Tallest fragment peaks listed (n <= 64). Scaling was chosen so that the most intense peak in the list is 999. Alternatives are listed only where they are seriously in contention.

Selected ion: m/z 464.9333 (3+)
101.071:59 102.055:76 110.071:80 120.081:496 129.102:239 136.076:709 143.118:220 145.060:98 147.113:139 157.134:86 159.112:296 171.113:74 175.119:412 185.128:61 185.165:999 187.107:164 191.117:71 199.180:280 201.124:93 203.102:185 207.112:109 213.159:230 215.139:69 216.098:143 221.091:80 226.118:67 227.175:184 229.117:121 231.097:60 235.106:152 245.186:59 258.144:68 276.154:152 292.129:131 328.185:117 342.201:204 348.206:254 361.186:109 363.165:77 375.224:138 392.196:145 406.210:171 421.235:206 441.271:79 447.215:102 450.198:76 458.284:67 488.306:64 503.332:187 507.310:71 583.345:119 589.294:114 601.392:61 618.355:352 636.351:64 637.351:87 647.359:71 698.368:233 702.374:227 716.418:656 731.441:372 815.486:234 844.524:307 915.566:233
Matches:
* VSGAYALIDSLKR	99%
Intensity explained: 33%; Bond coverage: 8 of 12
Ions assigned: imm. Y 136.076 | a2 159.112 | y1 175.119 | b2 187.107 | internal SGA 216.098 | b3-H2O 226.118 | internal GAY 292.129 | internal LID 342.201 | internal GAYA 363.165 | y8++ 458.284 | y4 503.332 | y5 618.355 | y12++ 647.359 | y6 731.441 | y7 844.524 | y8 915.566
Apparently also in the isolation window: LVDLLVEK, charge 2, m/z 464.79; its peaks: y1 147.113 | b2 213.159 | y2 276.154 | b3 328.185 | y3 375.224 | b4 441.271 | y4 488.306 | y5 601.392 | y6 716.418 | y7 815.486

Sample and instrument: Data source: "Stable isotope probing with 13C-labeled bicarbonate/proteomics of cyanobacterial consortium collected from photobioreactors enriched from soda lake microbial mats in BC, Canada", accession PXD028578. Conditions of this sample: organism: cyanobacterial consortium (Candidatus Phormidium alkaliphilum with heterotrophic bacteria); material: cell pellet; treatment: 13C-bicarbonate (2% 13C); setting: stirred photobioreactor, 16:8 h light:dark. The sample was digested using trypsin. The instrument in this experiment was Q Exactive; ions were fragmented by HCD.